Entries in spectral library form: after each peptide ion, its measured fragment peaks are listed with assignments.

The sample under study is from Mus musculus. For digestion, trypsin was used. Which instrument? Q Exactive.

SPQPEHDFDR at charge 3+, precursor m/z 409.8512
[
"100.112","50"
"101.071","360" [immonium Q]
"102.055","180" [immonium E]
"110.072","480" [immonium H]
"115.087","410"
"120.081","100" [immonium F]
"129.066","60"
"129.102","170"
"136.076","160"
"143.082","150"
"147.113","110"
"157.097","549" [a_2+]
"170.063","140"
"173.128","120"
"175.119","559" [y_1+]
"185.092","220" [b_2+]
"197.129","240"
"198.124","220" [int(PQ-CO)]
"199.108","170"
"215.139","180"
"226.119","460" [int(PQ)]
"290.145","110" [y_2+]
"295.140","130" [b_3-H2O+]
"315.662","60"
"342.485","100"
"345.154","470" [y_5++]
"375.165","240"
"380.840","569" [y_9+++]
"400.668","100" [y_6-H2O++]
"414.666","100"
"437.213","310" [y_3+]
"446.272","130"
"458.201","949" [y_7++]
"513.720","999" [y_8-NH3++]
"552.241","519" [y_4+]
"575.313","180"
"675.344","190"
"689.301","280" [y_5+]
"818.345","260" [y_6+]
"915.389","210" [y_7+]
]
Estimated probability: 99%

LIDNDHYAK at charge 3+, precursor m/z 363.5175
[
"101.072","380"
"102.056","50"
"110.072","320" [immonium H]
"114.128","50"
"129.102","569" [y_1-H2O+]
"130.087","350" [y_1-NH3+]
"136.076","220" [immonium Y]
"147.113","470" [y_1+]
"159.113","70"
"175.119","430"
"183.113","80"
"185.056","140"
"199.181","999" [a_2+]
"201.123","260" [y_2-NH3+]
"218.150","230" [y_2+]
"227.175","60" [b_2+]
"229.119","80" [int(ID)]
"244.129","130"
"257.161","60"
"274.188","300"
"301.130","60" [int(HY)]
"365.663","60" [y_6-NH3++]
"373.256","480"
"381.210","250" [y_3+]
"414.664","60"
"423.180","190" [y_7-NH3++]
"431.689","699" [y_7++]
"454.170","90"
"482.163","260" [int(DNDH)]
"484.286","360"
"488.206","280"
"501.313","330"
"518.273","220" [y_4+]
"617.227","70"
"633.296","190" [y_5+]
"645.226","170"
"716.257","160"
"747.343","210" [y_6+]
"758.311","60"
"862.371","539" [y_7+]
]
Estimated probability: 99%

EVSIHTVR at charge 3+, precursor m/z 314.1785
[
"101.071","20"
"102.055","90" [a_1+]
"110.072","340" [immonium H]
"112.087","20" [immonium R-NH3]
"116.071","20"
"120.081","70"
"128.107","20"
"129.102","80"
"130.086","30"
"136.076","70"
"138.091","60"
"143.118","40"
"147.113","50"
"155.118","60"
"156.077","30"
"158.092","20" [y_1-NH3+]
"166.061","20"
"173.128","549"
"175.119","150" [y_1+]
"183.113","999"
"199.181","30"
"201.124","170" [a_2+]
"211.107","70" [b_2-H2O+]
"239.113","20" [int(HT)]
"247.645","230" [y_4-H2O++]
"251.151","30" [int(IH)]
"256.650","809" [y_4++]
"258.150","80"
"274.188","40" [y_2+]
"304.189","30" [y_5-H2O++]
"320.171","30" [int(SIH-H2O)]
"338.181","60" [int(SIH)]
"347.703","90" [y_6-H2O++]
"356.708","390" [y_6++]
"375.235","270" [y_3+]
"401.218","50"
"406.242","30" [y_7++]
"412.220","30"
"494.283","40" [y_4-H2O+]
"512.294","350" [y_4+]
]
Estimated probability: 99%

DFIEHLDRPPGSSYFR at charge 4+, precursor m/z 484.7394
[
"136.076","130" [immonium Y]
"171.149","130"
"175.087","200"
"175.119","110" [y_1+]
"190.086","60"
"199.144","130"
"215.139","130" [int(IE-CO)]
"218.150","90"
"219.149","270"
"221.103","80"
"233.165","80"
"235.108","999" [a_2+]
"243.133","70" [int(IE)]
"247.144","60"
"249.098","150" [int(EH-H2O)]
"263.102","80" [b_2+]
"267.109","100" [int(EH)]
"322.188","120" [y_2+]
"333.178","90"
"380.193","100" [int(IEH)]
"470.831","90"
"475.823","70"
"477.909","809" [y_12+++]
"514.919","340"
"520.923","250" [y_13+++]
"533.775","160" [y_9++]
"545.340","60"
"558.618","420" [y_14+++]
"591.289","340" [y_10++]
"593.330","100"
"607.639","60" [y_15+++]
"647.830","759" [y_11++]
"659.388","100"
"704.363","70"
"716.358","490" [y_12++]
"721.389","170"
"772.471","240"
"780.879","190" [y_13++]
"868.461","80"
"910.441","90" [y_8+]
]
Estimated probability: 99%